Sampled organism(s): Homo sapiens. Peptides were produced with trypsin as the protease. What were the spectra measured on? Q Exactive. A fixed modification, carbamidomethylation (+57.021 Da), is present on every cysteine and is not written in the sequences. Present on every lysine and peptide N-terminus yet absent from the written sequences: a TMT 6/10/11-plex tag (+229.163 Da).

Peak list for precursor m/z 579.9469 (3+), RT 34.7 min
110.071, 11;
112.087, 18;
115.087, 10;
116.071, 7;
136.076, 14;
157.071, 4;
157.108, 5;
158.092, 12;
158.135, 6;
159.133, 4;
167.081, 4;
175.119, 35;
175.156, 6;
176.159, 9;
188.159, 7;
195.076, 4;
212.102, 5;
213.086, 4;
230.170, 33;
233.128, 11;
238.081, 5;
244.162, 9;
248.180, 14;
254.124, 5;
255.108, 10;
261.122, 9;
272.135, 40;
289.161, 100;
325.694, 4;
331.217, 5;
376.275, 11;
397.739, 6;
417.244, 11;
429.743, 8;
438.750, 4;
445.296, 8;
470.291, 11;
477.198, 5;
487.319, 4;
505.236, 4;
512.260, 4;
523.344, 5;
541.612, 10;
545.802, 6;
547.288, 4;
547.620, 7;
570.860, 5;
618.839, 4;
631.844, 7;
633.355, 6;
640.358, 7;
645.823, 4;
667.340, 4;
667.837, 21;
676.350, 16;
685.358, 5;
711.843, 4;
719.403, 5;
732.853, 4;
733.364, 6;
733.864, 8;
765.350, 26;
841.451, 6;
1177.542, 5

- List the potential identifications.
  TRYS[Phospho]RPYTDNR
Confidence in the match: very strong, 99%
Next best: n/a

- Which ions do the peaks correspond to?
  y1 = 175.119, y2 = 289.161, y4 = 505.236, y6 = 765.350, b1 = 331.217, b2 = 487.319, b2^2+ = 244.162, b3^2+ = 325.694, y1-H2O = 157.108, y1-NH3 = 158.092, y2-NH3 = 272.135, b2-NH3 = 470.291, b3-NH3 = 633.355, b4-H3PO4 = 719.403, b8-H3PO4^2+ = 618.839, b9-H3PO4^2+ = 676.350, b10-H3PO4^2+ = 733.364, prec-H3PO4^3+ = 547.288, int(PY-CO) = 233.128, int(PY) = 261.122, int(PYTD) = 477.198, immonium R-NH3 = 112.087, immonium Y = 136.076, whole tag = 230.170, prec-H3PO4^3+ isotope = 547.620, b10-H3PO4^2+ isotope = 733.864

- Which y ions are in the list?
  y1, y2, y4 and y6.

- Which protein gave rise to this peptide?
  Histone-lysine N-methyltransferase SETD2 (SETD2, Q9BYW2), residues 444 to 454.

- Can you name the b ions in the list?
  b1, b2 and b3.